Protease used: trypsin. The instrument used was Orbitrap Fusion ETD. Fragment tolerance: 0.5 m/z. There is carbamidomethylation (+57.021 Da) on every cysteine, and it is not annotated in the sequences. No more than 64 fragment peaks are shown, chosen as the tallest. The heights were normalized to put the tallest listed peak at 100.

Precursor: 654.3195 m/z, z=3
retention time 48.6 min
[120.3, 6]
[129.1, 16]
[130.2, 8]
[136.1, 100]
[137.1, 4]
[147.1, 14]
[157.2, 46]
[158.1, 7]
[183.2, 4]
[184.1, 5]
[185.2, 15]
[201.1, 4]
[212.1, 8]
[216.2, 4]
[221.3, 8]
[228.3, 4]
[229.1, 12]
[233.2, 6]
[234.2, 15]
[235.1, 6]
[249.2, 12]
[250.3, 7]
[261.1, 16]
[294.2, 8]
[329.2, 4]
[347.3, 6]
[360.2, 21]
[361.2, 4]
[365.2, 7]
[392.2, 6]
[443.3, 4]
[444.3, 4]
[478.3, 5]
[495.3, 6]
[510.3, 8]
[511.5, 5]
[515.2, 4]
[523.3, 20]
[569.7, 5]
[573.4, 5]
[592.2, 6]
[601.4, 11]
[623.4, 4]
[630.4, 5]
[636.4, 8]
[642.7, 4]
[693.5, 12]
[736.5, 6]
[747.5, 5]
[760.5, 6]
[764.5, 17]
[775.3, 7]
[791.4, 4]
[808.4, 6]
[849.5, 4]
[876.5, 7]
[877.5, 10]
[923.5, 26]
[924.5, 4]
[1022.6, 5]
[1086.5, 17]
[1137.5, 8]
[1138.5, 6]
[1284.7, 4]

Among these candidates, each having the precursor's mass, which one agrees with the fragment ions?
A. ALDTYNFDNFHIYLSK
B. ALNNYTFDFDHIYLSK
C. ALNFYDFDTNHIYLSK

B fits best.

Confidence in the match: 99%
What each peak is: [(129.1, "y(1)-H2O"), (136.1, "imm Y"), (147.1, "y(1)"), (157.2, "a(2)"), (185.2, "b(2)"), (216.2, "y(2)-H2O"), (234.2, "y(2)"), (329.2, "y(3)-H2O"), (347.3, "y(3)"), (510.3, "y(4)"), (601.4, "b(10)²⁺"), (623.4, "y(5)"), (693.5, "y(11)²⁺"), (760.5, "y(6)"), (1022.6, "y(8)"), (1086.5, "b(9)"), (1137.5, "y(9)"), (1138.5, "y(9) iso1"), (1284.7, "y(10)")]